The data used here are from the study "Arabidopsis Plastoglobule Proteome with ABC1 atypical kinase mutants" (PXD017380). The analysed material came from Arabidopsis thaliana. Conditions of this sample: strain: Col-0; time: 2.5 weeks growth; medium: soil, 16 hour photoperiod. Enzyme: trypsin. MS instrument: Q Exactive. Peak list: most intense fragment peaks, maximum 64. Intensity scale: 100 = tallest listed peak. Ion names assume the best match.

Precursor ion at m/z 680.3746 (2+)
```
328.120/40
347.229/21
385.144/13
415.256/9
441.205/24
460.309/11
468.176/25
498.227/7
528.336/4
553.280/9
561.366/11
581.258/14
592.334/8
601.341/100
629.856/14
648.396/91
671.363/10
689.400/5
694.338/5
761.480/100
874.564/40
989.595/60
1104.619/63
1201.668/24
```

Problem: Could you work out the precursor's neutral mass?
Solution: 1358.735 Da, i.e. (m/z − 1.00728) × 2.

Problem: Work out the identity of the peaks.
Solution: 601.341 is y11++, 761.480 is y7+, 648.396 is y6+, 1104.619 is y10+, 989.595 is y9+, 874.564 is y8+, 468.176 is b5-H2O+, 1201.668 is y11+, 347.229 is y3+, 629.856 is y12++, 581.258 is b6-H2O+, 561.366 is y5+, 460.309 is y4+, 671.363 is precursor-H2O++, 415.256 is internal-LIST, 592.334 is y11-H2O++, 694.338 is b7-H2O+

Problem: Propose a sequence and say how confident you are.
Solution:
  TGPDDLISTLLSK	99%

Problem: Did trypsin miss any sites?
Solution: Missed cleavages: none.

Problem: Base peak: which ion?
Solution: At m/z 601.341 the ion is y11++, which denotes the last 11 residues (PDDLISTLLSK), charge 2+.

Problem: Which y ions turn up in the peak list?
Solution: y3, y4, y5, y6, y7, y8, y9, y10, y11 and y12.

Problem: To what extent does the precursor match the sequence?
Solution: The error is +3.9 ppm relative to the theoretical m/z of 680.3719.